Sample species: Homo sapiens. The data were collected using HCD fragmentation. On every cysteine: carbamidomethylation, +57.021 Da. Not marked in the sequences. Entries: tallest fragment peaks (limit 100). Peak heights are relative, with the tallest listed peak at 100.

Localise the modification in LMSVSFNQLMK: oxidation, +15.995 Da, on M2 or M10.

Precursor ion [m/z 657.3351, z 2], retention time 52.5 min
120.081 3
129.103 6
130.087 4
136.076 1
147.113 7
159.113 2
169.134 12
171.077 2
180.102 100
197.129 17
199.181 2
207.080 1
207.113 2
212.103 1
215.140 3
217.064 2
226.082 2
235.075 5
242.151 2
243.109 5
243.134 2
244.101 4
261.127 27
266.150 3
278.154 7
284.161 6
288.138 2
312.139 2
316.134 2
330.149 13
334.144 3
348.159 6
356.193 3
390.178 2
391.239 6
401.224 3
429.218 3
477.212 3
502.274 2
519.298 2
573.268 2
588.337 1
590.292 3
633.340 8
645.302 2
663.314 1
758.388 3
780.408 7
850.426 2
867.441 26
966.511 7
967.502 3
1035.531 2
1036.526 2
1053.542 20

A fit to b2 at 261.127, y7 at 867.441 and y9 at 1053.542 is obtained with M2 and not with M10. It sits on M2: LM(+15.99)SVSFNQLMK.

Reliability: 99%
Assignments: 120.081: immonium F, 129.103: y1-H2O, 130.087: y1-NH3, 147.113: y1, 197.129: b2-CH4SO, 207.080: M(+15.99)S-CO internal, 217.064: M(+15.99)S-H2O internal, 235.075: M(+15.99)S internal, 242.151: QL internal, 243.109: NQ internal, 261.127: b2, 278.154: y2, 284.161: b3-CH4SO, 316.134: M(+15.99)SV-H2O internal, 330.149: b3-H2O, 334.144: M(+15.99)SV internal, 348.159: b3, 356.193: NQL internal, 390.178: FNQ internal, 391.239: y3, 429.218: b4-H2O, 477.212: SFNQ internal, 502.274: y4-NH3, 519.298: y4, 633.340: y5, 663.314: b6-H2O, 780.408: y6, 867.441: y7, 966.511: y8, 1035.531: y9-H2O, 1036.526: y9-H2O isotope, 1053.542: y9